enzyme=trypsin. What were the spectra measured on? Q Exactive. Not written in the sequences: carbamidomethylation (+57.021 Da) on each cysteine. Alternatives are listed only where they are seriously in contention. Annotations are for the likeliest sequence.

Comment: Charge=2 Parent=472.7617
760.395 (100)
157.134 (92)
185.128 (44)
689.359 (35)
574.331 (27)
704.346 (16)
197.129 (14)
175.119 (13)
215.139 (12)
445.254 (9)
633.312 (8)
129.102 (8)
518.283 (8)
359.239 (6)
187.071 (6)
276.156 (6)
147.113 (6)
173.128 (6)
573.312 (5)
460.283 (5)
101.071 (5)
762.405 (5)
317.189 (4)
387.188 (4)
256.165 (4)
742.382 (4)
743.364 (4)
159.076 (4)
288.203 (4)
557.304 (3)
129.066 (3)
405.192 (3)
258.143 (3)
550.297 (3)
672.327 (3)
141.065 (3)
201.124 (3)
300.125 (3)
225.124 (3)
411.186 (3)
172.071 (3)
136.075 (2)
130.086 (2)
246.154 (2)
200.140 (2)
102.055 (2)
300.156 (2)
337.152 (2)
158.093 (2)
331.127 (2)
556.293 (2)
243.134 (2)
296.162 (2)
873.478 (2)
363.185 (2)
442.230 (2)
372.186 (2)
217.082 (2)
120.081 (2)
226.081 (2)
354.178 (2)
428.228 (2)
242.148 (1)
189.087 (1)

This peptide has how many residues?
9 residues in total.

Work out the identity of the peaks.
175.119 y1 +R, 288.203 y2 +L, 359.239 y3 +A, 460.283 y4 +T, 574.331 y5 +N, 689.359 y6 +D, 760.395 y7 +A, 873.478 y8 +L, 185.128 b2 +AL, 256.165 b3 +A, 158.093 y1-NH3, 557.304 y5-NH3, 672.327 y6-NH3, 742.382 y7-H2O, 743.364 y7-NH3, 372.186 y7-NH3(2+), 157.134 a2, 159.076 AD-CO internal, 187.071 AD internal, 300.156 LAD internal, 331.127 DNT internal

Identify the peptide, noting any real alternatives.
1. ALADNTALR, probability 0.99

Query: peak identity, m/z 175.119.
You are looking at y1 at m/z 175.119, which corresponds to the last residue (R), charge 1+.